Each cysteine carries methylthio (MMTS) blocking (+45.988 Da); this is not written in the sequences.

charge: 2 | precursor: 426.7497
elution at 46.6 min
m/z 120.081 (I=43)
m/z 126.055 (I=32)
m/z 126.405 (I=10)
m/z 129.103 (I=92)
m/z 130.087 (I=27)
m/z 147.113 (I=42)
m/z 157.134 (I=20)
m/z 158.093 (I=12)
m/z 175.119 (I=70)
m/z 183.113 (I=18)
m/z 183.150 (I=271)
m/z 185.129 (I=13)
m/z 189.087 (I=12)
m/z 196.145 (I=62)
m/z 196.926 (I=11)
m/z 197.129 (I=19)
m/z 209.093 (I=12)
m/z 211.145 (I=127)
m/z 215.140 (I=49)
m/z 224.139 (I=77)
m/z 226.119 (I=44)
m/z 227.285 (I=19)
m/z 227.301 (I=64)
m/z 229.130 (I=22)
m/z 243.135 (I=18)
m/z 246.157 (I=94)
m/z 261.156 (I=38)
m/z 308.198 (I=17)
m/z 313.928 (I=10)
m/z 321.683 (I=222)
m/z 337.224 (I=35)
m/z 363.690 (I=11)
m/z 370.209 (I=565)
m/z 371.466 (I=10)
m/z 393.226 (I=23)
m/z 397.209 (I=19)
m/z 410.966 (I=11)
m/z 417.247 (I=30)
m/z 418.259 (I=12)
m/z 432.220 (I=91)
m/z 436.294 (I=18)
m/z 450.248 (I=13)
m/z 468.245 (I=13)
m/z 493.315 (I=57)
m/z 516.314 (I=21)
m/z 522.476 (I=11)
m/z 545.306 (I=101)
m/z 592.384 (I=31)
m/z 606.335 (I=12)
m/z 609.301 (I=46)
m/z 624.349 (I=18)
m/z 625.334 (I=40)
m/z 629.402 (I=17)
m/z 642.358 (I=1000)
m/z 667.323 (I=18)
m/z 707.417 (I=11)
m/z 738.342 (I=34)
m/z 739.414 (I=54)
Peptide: LPPLGEAR
How sure: secure
Mods: none; Calculated monoisotopic mass: 851.4865 Da; Error: -1.9 ppm; Share of listed intensity explained: 70%; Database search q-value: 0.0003; Measured neutral mass: 851.485 Da; Residues whose order the peaks leave open: G5-E6
Ion assignments: 175.119 = y1 | 246.157 = y2 | 432.220 = y4 | 545.306 = y5 | 642.358 = y6 | 321.683 = y6(2+) | 739.414 = y7 | 370.209 = y7(2+) | 211.145 = b2 | 308.198 = b3 | 158.093 = y1-NH3 | 229.130 = y2-NH3 | 624.349 = y6-H2O | 625.334 = y6-NH3 | 183.150 = a2 | 397.209 = PLGE internal | 468.245 = PLGEA internal

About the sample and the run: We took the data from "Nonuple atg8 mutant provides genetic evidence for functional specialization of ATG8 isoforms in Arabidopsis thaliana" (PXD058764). The sample comes from Arabidopsis thaliana. Experimental condition: strain: Col-0; material: seedlings, 7-day-old; extract: streptavidin pull-down of biotinylated proteins, on-bead trypsin digest. enzyme=trypsin. The instrument in this experiment was Orbitrap Exploris 480; ions were fragmented by HCD.